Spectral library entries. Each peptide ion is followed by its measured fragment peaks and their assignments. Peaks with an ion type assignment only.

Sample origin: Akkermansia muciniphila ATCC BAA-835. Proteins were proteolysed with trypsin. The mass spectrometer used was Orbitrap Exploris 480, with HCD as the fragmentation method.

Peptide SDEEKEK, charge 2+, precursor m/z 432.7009
  (101.1070, 3) <imm K>
  (102.0550, 20) <imm E>
  (129.1022, 100) <y1-18>
  (130.0863, 23) <y1-17>
  (147.1127, 67) <y1>
  (175.0713, 47) <a2>
  (203.0665, 56) <b2>
  (217.0821, 5) <internal DE-28>
  (245.0758, 7) <internal DE>
  (258.1446, 76) <y2-18>
  (276.1558, 88) <y2>
  (322.6666, 34) <y5-18(2+)>
  (331.6714, 4) <y5(2+)>
  (332.1091, 13) <b3>
  (389.1852, 39) <y6(2+)>
  (404.2505, 24) <y3>
  (423.7001, 29) <prec-18(2+)>
  (461.1525, 8) <b4>
  (515.2871, 15) <y4-18>
  (516.2335, 10) <internal EEKE>
  (533.2934, 36) <y4>
  (644.3245, 29) <y5-18>
  (662.3354, 88) <y5>
  (690.2953, 4) <a6>
  (700.2830, 7) <b6-18>
  (718.2928, 12) <b6>
  (759.3556, 7) <y6-18>
  (777.3633, 46) <y6>
Assignment confidence: 0.99

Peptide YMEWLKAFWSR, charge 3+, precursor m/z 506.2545
  (102.0548, 2) <imm E>
  (104.0528, 6) <imm M>
  (120.0806, 6) <imm F>
  (136.0756, 100) <imm Y>
  (159.0917, 20) <imm W>
  (175.1192, 6) <y1>
  (191.1180, 2) <internal AF-28>
  (219.1129, 62) <internal AF>
  (233.0960, 6) <internal ME-28>
  (242.1871, 7) <internal LK>
  (245.1250, 2) <y2-17>
  (261.0904, 11) <internal ME>
  (262.1508, 8) <y2>
  (267.1162, 50) <a2>
  (272.1755, 8) <internal WL-28>
  (288.1342, 11) <internal EW-28>
  (295.1112, 8) <b2>
  (298.1177, 8) <internal EW-18>
  (298.1551, 1) <y4(2+)>
  (300.1713, 3) <internal WL>
  (316.1290, 14) <internal EW>
  (389.2082, 2) <y6-17(2+)>
  (397.7180, 14) <y6(2+)>
  (424.1552, 4) <b3>
  (428.2663, 2) <internal WLK>
  (429.2132, 2) <internal EWL>
  (431.2012, 3) <y3-17>
  (447.1702, 15) <internal MEW>
  (448.2326, 19) <y3>
  (454.2606, 7) <y7(2+)>
  (538.7875, 2) <y8-17(2+)>
  (547.3004, 23) <y8(2+)>
  (560.2502, 3) <internal MEWL>
  (595.2983, 29) <y4>
  (602.8170, 29) <y9-18(2+)>
  (611.8221, 30) <y9(2+)>
  (666.3361, 70) <y5>
  (677.3430, 30) <y10(2+)>
  (777.4070, 2) <y6-17>
  (794.4316, 59) <y6>
  (907.5148, 32) <y7>
  (1093.5946, 9) <y8>
  (1222.6288, 1) <y9>
Assignment confidence: 0.99